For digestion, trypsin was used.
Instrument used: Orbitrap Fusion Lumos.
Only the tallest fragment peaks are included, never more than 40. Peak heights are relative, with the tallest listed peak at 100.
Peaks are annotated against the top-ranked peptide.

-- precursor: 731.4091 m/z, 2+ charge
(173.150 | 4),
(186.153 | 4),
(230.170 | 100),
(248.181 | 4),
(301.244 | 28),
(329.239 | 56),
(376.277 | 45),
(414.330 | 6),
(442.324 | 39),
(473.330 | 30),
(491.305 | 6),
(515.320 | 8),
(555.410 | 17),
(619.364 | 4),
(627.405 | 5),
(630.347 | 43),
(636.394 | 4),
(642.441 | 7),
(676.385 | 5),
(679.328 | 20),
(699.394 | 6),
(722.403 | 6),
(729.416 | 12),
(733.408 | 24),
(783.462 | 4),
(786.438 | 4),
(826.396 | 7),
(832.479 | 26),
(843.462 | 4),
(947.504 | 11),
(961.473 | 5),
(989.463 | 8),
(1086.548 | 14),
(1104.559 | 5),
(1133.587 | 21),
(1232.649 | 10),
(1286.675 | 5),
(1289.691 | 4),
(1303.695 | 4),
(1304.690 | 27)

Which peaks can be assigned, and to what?
m/z 376.277: y1 +K[+229.1629]
m/z 491.305: y2 +D
m/z 619.364: y3 +Q
m/z 676.385: y4 +G
m/z 733.408: y5 +G
m/z 832.479: y6 +V
m/z 947.504: y7 +D
m/z 1133.587: y8 +W
m/z 329.239: b1 +[+229.1629]-V
m/z 515.320: b2 +W
m/z 630.347: b3 +D
m/z 729.416: b4 +V
m/z 786.438: b5 +G
m/z 843.462: b6 +G
m/z 1086.548: b8 +QD
m/z 301.244: a1
m/z 722.403: precursor-H2O++
m/z 230.170: whole tag

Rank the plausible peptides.
[+229.1629]-VWDVGGQDK[+229.1629]
Confidence: 99%
Could also be: none found

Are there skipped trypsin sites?
No missed cleavages.